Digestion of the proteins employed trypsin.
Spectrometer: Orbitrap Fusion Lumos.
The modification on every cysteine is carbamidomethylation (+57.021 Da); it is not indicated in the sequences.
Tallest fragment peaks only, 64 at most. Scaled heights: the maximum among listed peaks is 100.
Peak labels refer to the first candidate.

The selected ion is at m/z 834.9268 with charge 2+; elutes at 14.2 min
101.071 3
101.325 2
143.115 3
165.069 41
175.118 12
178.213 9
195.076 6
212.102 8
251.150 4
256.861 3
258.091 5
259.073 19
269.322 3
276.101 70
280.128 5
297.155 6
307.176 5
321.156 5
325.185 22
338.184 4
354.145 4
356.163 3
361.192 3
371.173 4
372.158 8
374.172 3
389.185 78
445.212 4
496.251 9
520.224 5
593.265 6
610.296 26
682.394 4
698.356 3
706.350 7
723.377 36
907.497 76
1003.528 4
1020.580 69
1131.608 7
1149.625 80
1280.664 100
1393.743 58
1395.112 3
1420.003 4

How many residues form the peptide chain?
Number of residues: 14.

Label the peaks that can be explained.
101.071 = immonium Q | 175.118 = y1 | 212.102 = b2-CH4SO | 258.091 = b2-H2O | 259.073 = b2-NH3 | 276.101 = b2 | 321.156 = y2-NH3 | 325.185 = b3-CH4SO | 338.184 = y2 | 356.163 = internal-LME-H2O | 361.192 = a3 | 371.173 = b3-H2O | 372.158 = b3-NH3 | 374.172 = internal-LME | 389.185 = b3 | 445.212 = internal-MELA | 496.251 = y4 | 520.224 = b4 | 593.265 = y5-NH3 | 610.296 = y5 | 698.356 = b6-CH4SO | 706.350 = y6-NH3 | 723.377 = y6 | 907.497 = y8 | 1020.580 = y9 | 1131.608 = y10-H2O | 1149.625 = y10 | 1280.664 = y11 | 1393.743 = y12

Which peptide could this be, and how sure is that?
M(+15.99)QLMELAILNGTYR, 99%

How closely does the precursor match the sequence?
The expected m/z is 834.9260, making the error +0.9 ppm.